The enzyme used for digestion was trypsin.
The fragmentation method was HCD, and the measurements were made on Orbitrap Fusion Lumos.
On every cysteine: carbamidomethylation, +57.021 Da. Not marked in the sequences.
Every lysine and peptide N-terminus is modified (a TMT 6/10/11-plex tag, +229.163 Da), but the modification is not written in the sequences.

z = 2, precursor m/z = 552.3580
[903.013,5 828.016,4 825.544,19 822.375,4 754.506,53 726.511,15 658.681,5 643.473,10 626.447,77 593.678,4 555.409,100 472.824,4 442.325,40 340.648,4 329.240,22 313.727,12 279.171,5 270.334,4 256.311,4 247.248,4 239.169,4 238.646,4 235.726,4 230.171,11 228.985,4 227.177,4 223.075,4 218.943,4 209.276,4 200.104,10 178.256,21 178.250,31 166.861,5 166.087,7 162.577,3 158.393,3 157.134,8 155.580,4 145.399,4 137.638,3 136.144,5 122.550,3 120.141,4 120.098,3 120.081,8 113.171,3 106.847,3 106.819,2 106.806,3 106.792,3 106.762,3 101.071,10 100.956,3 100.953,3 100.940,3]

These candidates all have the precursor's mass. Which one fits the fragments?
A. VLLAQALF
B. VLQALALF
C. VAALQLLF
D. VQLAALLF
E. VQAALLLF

A, VLLAQALF. Matching b and y ions: 8 for A, 6 for B, 4 for C, 4 for D and 4 for E.

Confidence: confident
Fragment matches: 555.41 [b(3)]; 626.45 [b(4)]; 754.51 [b(5)]; 442.33 [b(2)]; 329.24 [b(1)]; 825.54 [b(6)]; 726.51 [a(5)]; 230.17 [intact tag]; 101.07 [imm(Q)]; 200.10 [AQ internal]; 120.08 [imm(F)]; 166.09 [y(1)]; 279.17 [y(2)]; 227.18 [LL internal]